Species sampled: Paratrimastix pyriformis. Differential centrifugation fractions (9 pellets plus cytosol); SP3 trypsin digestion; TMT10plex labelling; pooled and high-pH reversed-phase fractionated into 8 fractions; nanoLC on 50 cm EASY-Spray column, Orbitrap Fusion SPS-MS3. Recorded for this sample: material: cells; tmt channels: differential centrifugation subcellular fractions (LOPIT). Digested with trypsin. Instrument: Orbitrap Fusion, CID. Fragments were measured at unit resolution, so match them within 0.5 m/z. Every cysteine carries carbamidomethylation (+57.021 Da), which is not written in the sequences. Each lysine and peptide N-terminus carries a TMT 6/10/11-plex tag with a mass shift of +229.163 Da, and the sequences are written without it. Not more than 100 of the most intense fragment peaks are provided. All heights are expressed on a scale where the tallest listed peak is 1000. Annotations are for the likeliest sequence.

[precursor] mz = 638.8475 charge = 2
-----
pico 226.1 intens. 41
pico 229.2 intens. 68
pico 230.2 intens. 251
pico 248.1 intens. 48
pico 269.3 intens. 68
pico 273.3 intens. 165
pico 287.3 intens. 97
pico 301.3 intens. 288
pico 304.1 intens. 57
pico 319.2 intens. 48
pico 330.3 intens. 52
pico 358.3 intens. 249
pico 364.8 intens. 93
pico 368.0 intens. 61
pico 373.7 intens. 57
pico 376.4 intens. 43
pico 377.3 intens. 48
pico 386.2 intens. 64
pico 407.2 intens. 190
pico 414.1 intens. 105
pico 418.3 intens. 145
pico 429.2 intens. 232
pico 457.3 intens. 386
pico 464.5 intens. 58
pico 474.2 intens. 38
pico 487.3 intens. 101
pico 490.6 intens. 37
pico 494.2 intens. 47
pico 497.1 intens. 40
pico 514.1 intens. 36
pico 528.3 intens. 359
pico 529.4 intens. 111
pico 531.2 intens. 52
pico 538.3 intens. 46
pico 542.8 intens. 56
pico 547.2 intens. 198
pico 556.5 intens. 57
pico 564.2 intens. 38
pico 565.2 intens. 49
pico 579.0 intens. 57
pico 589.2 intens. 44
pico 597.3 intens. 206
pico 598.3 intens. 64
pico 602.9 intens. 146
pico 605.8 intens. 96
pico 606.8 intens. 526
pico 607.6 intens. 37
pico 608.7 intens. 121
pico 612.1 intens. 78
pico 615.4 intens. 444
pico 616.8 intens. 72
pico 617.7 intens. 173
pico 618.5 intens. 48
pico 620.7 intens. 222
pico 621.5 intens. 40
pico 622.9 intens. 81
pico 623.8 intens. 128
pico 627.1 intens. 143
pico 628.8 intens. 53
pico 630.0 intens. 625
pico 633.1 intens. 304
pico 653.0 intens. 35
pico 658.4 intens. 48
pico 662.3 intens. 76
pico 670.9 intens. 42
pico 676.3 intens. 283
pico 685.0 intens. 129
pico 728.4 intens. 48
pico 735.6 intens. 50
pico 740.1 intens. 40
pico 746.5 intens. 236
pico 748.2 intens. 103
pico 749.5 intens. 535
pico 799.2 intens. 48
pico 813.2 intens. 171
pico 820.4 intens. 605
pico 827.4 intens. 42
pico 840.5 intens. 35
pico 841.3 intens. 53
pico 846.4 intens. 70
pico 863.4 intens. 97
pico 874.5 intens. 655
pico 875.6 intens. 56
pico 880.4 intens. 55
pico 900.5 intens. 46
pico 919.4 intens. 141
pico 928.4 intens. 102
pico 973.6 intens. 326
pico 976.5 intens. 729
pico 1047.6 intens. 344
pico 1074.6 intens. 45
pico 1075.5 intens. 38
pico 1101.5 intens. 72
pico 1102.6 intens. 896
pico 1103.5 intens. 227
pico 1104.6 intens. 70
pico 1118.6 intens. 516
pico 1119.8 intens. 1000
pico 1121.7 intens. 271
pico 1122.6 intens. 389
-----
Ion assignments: 304.1 is y(2) +ER, 531.2 is y(4) +QV, 662.3 is y(5) +M, 749.5 is y(6) +S, 820.4 is y(7) +A, 919.4 is y(8) +V, 976.5 is y(9) +G, 301.3 is b(1) +A, 358.3 is b(2) +G, 457.3 is b(3) +V, 528.3 is b(4) +A, 615.4 is b(5) +S, 746.5 is b(6) +M, 874.5 is b(7) +Q, 973.6 is b(8) +V, 1102.6 is b(9) +E, 287.3 is y(2)-NH3, 386.2 is y(3)-NH3, 597.3 is b(5)-H2O, 728.4 is b(6)-H2O, 273.3 is a(1), 330.3 is a(2), 429.2 is a(3), 1074.6 is a(9), 630.0 is prec-H2O++, 529.4 is b(4) iso1, 598.3 is b(5)-H2O iso1, 875.6 is b(7) iso1, 1103.5 is b(9) iso1
Putative IDs: {"AGVASMQVER": "high, 99%"}
Mods: only the fixed ones; Elemental formula: C50[13C]4H94N15[15N]O17S; Precursor error: -0.3 ppm; Intensity explained: 48%; Bond coverage: 9 of 9; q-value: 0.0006; Protein match: THH1/TOM1/TOM3 domain-containing protein (PAPYR_3610, A0ABQ8UP50); Position in protein: 294-303; Protein's organism: Paratrimastix pyriformis; Residues the ladder does not order: none